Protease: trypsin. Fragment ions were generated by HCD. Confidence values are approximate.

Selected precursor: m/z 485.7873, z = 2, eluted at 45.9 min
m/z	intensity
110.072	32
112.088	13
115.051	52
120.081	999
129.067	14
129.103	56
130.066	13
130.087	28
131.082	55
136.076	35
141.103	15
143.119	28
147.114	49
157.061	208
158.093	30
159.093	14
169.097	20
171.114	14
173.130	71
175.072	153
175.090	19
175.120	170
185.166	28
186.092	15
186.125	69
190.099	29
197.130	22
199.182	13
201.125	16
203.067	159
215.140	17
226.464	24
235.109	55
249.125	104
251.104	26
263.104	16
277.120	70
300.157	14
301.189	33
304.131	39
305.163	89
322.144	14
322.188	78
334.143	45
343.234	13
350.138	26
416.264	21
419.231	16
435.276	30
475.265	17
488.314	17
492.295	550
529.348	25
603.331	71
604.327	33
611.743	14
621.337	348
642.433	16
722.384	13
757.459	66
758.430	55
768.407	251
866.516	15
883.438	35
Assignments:
immonium R-NH3: 112.088
y1-NH3: 158.093
y1: 175.120
a2: 186.125
y4: 416.264
y5: 529.348
y6: 642.433
y7: 757.459
Assignment: NVDLIAGLR, probability 90%
Chemical formula: C42H75N13O13; Mass error: -0.7 ppm; Intensity explained: 9%; Bond coverage: 5 of 8; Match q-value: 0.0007; Residues whose order the peaks leave open: N1-V2, A6-L8
Likely co-fragmented peptide: SDFEGIFR, charge 2, m/z 485.73; its peaks: b2 203.067, y2 322.188, b3 350.138, y3 435.276, y4 492.295, y5 621.337, y6 768.407, y7 883.438